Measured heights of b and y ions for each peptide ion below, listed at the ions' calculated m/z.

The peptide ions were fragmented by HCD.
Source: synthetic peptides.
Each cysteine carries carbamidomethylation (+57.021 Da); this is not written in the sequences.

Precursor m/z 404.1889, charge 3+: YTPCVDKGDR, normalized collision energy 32
175.1190 41 y1+
265.1183 14 b2+
290.1459 3 y2+
295.6483 2 y5++
345.1825 4 y6++
347.1674 25 y3+
425.1978 50 y7++
473.7242 100 y8++
475.2623 57 y4+
524.2480 7 y9++
590.2892 42 y5+
689.3577 47 y6+
849.3883 50 y7+
946.4411 1 y8+

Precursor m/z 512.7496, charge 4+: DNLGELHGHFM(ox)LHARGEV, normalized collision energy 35
118.0863 26 y1+
230.0771 88 b2+
325.1544 3 b9+++
334.6774 21 y6++
343.1612 4 b3+
390.1878 2 b7++
391.2194 7 y7++
400.1827 3 b4+
460.2514 10 y4+
464.7371 9 y8++
469.5630 57 y12+++
507.2578 29 y13+++
530.2490 3 b14+++
531.2885 41 y5+
538.2713 17 y9++
550.2719 10 y14+++
569.2791 100 y15+++
606.8008 15 y10++
606.9738 22 y16+++
635.3115 61 y11++
668.3475 41 y6+
703.8409 41 y12++
760.3830 11 y13++
781.4315 22 y7+
853.4150 10 y15++
928.4669 6 y8+
1075.5353 7 y9+
1269.6157 3 y11+

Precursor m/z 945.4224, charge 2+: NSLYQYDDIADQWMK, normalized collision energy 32
147.1128 15 y1+
202.0822 52 b2+
278.1533 14 y2+
315.1663 100 b3+
464.2326 21 y3+
478.2296 11 b4+
592.2912 28 y4+
707.3181 22 y5+
778.3552 34 y6+
891.4393 24 y7+
1006.4662 18 y8+
1121.4932 34 y9+
1284.5565 47 y10+
1412.6151 19 y11+
1575.6785 19 y12+

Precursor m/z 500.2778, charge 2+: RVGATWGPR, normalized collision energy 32
175.1190 44 y1+
256.1768 6 b2+
272.1717 12 y2+
329.1932 13 y3+
336.1848 2 b6++
364.6956 4 b7++
384.2354 9 b4+
485.2831 32 b5+
515.2725 15 y4+
616.3202 11 y5+
671.3624 49 b6+
687.3573 7 y6+
728.3839 100 b7+
744.3787 79 y7+
825.4366 16 b8+
843.4471 93 y8+

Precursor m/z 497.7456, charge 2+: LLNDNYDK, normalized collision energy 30
147.1128 4 y1+
227.1754 16 b2+
262.1397 9 y2+
341.2183 1 b3+
425.2031 9 y3+
441.2036 2 y7++
539.2460 14 y4+
654.2729 13 y5+
768.3159 100 y6+
881.4000 34 y7+